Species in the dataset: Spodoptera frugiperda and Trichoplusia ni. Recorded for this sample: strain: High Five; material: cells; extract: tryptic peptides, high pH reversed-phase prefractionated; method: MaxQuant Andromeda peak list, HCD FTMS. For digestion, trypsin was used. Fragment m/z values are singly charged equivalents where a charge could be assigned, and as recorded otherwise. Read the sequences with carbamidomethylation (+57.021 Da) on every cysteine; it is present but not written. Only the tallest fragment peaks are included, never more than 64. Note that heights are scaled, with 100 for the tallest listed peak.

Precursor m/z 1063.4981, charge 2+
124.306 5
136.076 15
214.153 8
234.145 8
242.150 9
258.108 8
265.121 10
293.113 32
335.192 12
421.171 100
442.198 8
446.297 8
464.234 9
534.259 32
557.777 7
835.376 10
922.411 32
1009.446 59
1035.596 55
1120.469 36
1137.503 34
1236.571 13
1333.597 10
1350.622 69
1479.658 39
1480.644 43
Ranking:
1. YEQLLENVQSSNQEETSK (confidence 99%)
PTMs: none; Bond coverage: 13 of 17; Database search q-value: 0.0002; Order not shown by the fragments: Y1-E2, N12-E14, S17-K18
Peak assignments: immonium Y 136.076, internal QL-CO 214.153, y2+ 234.145, internal QL 242.150, internal EQ 258.108, a2+ 265.121, b2+ 293.113, y3+ 335.192, b3+ 421.171, y4+ 464.234, b4+ 534.259, y7+ 835.376, y8+ 922.411, y9+ 1009.446, y10-NH3+ 1120.469, y10+ 1137.503, y11+ 1236.571, y12-NH3+ 1333.597, y12+ 1350.622, y13+ 1479.658